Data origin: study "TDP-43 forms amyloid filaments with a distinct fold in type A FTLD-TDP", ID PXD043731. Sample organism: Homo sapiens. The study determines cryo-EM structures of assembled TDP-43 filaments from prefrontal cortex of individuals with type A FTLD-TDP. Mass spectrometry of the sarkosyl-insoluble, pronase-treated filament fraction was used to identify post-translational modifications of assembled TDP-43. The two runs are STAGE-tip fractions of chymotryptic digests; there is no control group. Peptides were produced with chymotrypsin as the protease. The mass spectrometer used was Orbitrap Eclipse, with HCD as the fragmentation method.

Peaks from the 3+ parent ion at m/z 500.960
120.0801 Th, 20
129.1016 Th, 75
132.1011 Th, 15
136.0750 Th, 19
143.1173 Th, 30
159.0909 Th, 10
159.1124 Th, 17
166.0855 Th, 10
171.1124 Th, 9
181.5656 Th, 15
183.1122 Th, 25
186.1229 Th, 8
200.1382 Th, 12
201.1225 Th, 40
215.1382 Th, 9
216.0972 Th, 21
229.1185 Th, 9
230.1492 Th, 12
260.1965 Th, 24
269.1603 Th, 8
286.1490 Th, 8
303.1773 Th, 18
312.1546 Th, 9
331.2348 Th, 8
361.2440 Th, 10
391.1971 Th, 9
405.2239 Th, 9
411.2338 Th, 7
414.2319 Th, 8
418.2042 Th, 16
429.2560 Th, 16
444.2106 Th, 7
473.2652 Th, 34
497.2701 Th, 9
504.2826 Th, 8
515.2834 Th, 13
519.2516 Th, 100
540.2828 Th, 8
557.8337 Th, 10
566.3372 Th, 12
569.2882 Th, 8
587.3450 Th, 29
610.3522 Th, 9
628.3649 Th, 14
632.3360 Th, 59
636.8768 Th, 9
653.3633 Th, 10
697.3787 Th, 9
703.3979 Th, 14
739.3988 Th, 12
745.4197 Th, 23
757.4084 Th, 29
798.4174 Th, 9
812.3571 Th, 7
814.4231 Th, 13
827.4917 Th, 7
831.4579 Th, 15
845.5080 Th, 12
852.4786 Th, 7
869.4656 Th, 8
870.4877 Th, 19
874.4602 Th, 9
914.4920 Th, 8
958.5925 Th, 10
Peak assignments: y1 +L (132.10), y2 +K (260.20), y3 +A (331.23), y8 (845.51), y9 +L (958.59), y11 2+ +SQ (587.35), y12 2+ +V (636.88), b2 +EV (229.12), y8-H2O (827.49), y12-NH3 2+ (628.36), a2 (201.12)
Top hit: EVVSQLDKATVAKL (99%)
Backbone bonds with an ion: 7 of 13; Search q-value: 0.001; Source protein: Isoform 2 of Ras GTPase-activating protein nGAP (RASAL2, Q9UJF2-2); Residues: 730-743; Taxon: Homo sapiens; Order taken from the database: E1-V2, S4-Q5, D7-V11